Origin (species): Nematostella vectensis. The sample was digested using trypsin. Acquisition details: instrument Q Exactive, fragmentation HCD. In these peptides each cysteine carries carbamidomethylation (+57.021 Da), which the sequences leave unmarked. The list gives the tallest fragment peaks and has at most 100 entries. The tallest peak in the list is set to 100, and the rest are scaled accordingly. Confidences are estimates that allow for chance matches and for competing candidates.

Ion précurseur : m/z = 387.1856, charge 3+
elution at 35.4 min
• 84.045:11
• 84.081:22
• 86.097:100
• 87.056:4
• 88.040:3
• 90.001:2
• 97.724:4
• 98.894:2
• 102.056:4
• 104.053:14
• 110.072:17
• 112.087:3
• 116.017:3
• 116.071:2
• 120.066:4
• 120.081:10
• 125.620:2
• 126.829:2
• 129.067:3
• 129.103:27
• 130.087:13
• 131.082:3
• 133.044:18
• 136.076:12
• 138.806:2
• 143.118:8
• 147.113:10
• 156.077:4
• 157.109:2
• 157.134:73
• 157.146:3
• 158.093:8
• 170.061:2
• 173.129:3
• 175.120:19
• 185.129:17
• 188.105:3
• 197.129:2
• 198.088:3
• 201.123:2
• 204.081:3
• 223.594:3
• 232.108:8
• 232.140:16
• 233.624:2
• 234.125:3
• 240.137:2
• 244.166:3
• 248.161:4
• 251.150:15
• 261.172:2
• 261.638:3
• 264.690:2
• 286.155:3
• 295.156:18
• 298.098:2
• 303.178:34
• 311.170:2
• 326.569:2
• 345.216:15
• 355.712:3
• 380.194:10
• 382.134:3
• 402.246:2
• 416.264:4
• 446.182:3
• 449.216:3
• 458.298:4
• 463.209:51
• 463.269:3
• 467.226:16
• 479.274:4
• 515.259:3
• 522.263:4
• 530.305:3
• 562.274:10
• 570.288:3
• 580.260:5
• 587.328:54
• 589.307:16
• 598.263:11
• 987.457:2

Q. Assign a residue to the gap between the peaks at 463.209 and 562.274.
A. The two peaks differ by 99.065; this matches valine (V), residue mass 99.068.

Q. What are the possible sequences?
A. LHESMVCAGR
Probability correct: 0.99

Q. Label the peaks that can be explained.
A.
- imm. L/I, 86.10
- y(4), 463.21
- y(3), 303.18
- y(1), 175.12
- imm. C(cam), 133.04
- imm. H, 110.07
- b(4), 467.23
- y(2), 232.14
- b(2), 251.15
- imm. M, 104.05
- imm. E-H2O, 84.05
- b(5), 598.26
- y(5), 562.27
- b(3), 380.19
- y(1)-NH3, 158.09
- y(4)++, 232.11
- b(5)-H2O, 580.26
- imm. E, 102.06
- y(4)-NH3, 446.18
- internal-AG, 129.07
- b(4)-H2O, 449.22
- y(4)-NH3++, 223.59
- y(3)-NH3, 286.16
- imm. R-NH3, 112.09
- y(1)-H2O, 157.11